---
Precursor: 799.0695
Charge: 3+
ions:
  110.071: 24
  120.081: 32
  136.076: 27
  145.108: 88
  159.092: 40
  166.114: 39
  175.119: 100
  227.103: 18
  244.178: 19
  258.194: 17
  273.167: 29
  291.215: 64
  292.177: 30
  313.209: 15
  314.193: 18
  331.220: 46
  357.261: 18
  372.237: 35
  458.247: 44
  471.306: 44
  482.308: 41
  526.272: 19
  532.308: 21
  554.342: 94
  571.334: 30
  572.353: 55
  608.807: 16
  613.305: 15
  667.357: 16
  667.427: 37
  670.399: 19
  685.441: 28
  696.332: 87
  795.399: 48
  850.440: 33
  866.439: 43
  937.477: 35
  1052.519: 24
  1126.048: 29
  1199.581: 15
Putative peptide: (+144.10)-FTTSDVAAIETGWELSPDRR
Certainty: 90%
Alternative assignments: n/a
Modified residues: an iTRAQ 4-plex tag on the N-terminus; Formula: C102[13C]3H163N28[15N]O35; Monoisotopic mass: 2394.1937 Da; Error: -2.9 ppm; Explained intensity: 51%; Bonds covered: 8 of 19; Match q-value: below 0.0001; Source protein: Isoform HK1-SB of Hexokinase-1 (Hk1, P17710-2); Residues: 338-357; Observed mass: 2394.187 Da
Interpreted peaks: y(1) (175.119); whole tag (145.108); b(5) (696.332); b(6) (795.399); y(2) (331.220); b(7) (866.439); imm. W (159.092); y(2)^2 (166.114); b(8) (937.477); y(15)^2 (850.440); imm. F (120.081); b(1) (292.177); y(19)^2 (1052.519); y(4)-NH3 (526.272); y(2)-NH3 (314.193); y(10)^2 (608.807); y(2)-H2O (313.209); y(5)-NH3 (613.305); y(10)-NH3 (1199.581)

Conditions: Species of origin: Mus musculus. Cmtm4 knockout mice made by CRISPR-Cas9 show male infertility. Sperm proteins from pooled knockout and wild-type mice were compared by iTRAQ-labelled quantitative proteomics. Recorded for this sample: material: sperm; itraq mix: Cmtm4 knockout and wild type. Protease: trypsin. Measurements were performed with Q Exactive as the instrument.